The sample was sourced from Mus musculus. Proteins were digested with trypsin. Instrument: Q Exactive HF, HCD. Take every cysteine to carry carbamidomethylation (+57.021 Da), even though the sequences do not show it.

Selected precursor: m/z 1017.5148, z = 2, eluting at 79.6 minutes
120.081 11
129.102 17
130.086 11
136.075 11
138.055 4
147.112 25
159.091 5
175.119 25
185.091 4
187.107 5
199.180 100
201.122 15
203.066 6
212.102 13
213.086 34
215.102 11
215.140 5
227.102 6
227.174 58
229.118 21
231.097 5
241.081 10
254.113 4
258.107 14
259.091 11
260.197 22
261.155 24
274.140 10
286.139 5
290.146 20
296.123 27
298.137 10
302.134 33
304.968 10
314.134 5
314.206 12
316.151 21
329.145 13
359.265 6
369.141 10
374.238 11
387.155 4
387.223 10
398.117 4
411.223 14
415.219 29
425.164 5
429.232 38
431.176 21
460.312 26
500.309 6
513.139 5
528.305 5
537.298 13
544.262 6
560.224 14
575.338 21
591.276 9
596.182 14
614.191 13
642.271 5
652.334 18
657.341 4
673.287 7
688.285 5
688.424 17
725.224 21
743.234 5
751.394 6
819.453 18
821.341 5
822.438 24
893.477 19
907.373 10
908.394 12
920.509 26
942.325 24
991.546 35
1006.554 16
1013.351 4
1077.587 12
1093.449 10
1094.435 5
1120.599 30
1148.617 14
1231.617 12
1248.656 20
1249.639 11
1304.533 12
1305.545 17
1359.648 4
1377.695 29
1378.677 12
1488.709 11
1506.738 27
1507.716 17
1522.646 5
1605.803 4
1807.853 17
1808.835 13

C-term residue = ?
Lysine, i.e. K.

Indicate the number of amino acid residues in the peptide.
The peptide is 18 residues long.

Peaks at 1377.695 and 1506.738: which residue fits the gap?
With a residue mass of 129.043, glutamate (E) matches the gap of 129.043.

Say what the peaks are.
147.112 [y1 +K] | 260.197 [y2 +I] | 359.265 [y3 +V] | 460.312 [y4 +T] | 575.338 [y5 +D] | 688.424 [y6 +L] | 819.453 [y7 +M] | 920.509 [y8 +T] | 991.546 [y9 +A] | 1120.599 [y10 +E] | 1248.656 [y11 +Q] | 1377.695 [y12 +E] | 1506.738 [y13 +E] | 1605.803 [y14 +V] | 1807.853 [y16 +SD] | 227.174 [b2 +II] | 314.206 [b3 +S] | 429.232 [b4 +D] | 528.305 [b5 +V] | 657.341 [b6 +E] | 129.102 [y1-H2O] | 130.086 [y1-NH3] | 1231.617 [y11-NH3] | 1488.709 [y13-H2O] | 411.223 [b4-H2O] | 199.180 [a2] | 500.309 [a5] | 298.137 [ISD-H2O internal] | 302.134 [SDV internal] | 316.151 [ISD internal] | 329.145 [QEA internal] | 415.219 [ISDV internal] | 431.176 [SDVE internal]

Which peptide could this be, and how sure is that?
{"IISDVEEQEATMLDTVIK": 0.99}

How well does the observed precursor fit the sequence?
Calculated m/z 1017.5192 implies an error of -4.3 ppm.

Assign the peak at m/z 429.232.
mz=429.232; ion=b4; description=the first 4 residues (IISD), charge 1+

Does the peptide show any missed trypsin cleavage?
None present.